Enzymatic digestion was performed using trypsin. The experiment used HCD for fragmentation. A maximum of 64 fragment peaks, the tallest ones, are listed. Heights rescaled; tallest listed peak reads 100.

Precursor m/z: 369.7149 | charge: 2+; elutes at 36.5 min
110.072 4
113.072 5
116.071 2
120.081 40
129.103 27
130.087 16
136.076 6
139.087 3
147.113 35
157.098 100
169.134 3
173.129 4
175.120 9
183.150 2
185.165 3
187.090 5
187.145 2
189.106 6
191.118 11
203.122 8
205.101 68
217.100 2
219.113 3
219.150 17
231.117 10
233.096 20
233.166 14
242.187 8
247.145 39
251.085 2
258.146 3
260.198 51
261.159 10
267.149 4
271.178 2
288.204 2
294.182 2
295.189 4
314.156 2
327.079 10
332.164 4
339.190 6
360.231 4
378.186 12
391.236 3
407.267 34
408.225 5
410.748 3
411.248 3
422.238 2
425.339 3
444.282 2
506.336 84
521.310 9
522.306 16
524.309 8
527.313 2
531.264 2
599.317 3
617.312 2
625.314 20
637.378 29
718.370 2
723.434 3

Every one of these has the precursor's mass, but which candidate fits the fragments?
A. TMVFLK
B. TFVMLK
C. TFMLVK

Selected: A, TMVFLK.

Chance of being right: 98%
Ions assigned:
immonium F 120.081
y1-H2O 129.103
y1-NH3 130.087
y1 147.113
int. MV-CO 203.122
a2 205.101
int. VF-CO 219.150
int. MV 231.117
b2 233.096
int. FL-CO 233.166
y2-H2O 242.187
int. VF 247.145
y2 260.198
int. FL 261.159
b3-H2O 314.156
b3 332.164
int. VFL 360.231
int. MVF 378.186
y3 407.267
y4 506.336
y5 637.378